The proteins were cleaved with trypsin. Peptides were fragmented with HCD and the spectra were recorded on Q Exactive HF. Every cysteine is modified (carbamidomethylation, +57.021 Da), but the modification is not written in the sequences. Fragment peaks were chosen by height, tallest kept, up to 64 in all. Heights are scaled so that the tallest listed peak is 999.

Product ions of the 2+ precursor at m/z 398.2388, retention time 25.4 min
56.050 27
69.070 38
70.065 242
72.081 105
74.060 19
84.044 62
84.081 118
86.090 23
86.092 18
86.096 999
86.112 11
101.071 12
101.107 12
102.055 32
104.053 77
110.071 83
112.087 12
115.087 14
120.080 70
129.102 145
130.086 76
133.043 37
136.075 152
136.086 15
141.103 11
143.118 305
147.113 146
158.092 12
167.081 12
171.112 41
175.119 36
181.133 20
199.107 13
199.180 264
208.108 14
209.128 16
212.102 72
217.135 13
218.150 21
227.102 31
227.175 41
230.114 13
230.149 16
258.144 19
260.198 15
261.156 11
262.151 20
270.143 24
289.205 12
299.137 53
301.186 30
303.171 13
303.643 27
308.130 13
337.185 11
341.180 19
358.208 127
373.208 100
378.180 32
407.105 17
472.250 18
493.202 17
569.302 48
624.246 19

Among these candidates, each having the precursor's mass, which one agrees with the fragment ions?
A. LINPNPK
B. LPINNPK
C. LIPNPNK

Option C. b and y ions with a match: 4 for A, 3 for B and 6 for C.

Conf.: secure, 98%
Ions assigned: 147.113 is y1; 261.156 is y2; 358.208 is y3; 472.250 is y4; 569.302 is y5; 227.175 is b2; 129.102 is y1-H2O; 130.086 is y1-NH3; 341.180 is y3-NH3; 199.180 is a2; 212.102 is int PN; 70.065 is imm(P); 84.081 is imm(K-NH3); 86.096 is imm(L/I); 101.107 is imm(K)